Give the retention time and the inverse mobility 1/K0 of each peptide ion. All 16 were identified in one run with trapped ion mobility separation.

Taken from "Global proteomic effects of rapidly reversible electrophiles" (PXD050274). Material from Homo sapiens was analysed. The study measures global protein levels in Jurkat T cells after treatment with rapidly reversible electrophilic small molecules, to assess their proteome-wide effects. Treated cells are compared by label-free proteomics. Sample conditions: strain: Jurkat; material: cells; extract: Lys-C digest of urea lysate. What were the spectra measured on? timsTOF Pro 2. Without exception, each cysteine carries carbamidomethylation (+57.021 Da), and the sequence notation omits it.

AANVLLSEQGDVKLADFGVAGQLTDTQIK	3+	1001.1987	41.5	1.211
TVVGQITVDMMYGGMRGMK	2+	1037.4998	40.6	1.247
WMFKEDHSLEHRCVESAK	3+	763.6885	23.0	0.958
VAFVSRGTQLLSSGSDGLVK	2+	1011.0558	34.2	1.221
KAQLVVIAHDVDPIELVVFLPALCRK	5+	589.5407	47.7	0.900
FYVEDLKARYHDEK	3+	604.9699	24.3	0.865
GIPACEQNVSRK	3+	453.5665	16.6	0.710
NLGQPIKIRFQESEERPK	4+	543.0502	25.5	0.809
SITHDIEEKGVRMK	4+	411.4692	21.4	0.731
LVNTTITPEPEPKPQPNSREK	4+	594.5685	21.6	0.876
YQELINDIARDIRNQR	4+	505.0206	35.2	0.785
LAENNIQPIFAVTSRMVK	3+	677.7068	39.6	0.942
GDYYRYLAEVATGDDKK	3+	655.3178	32.5	0.895
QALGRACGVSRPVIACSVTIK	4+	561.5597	26.8	0.901
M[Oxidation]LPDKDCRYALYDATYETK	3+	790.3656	27.3	0.909
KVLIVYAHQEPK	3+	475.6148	20.8	0.801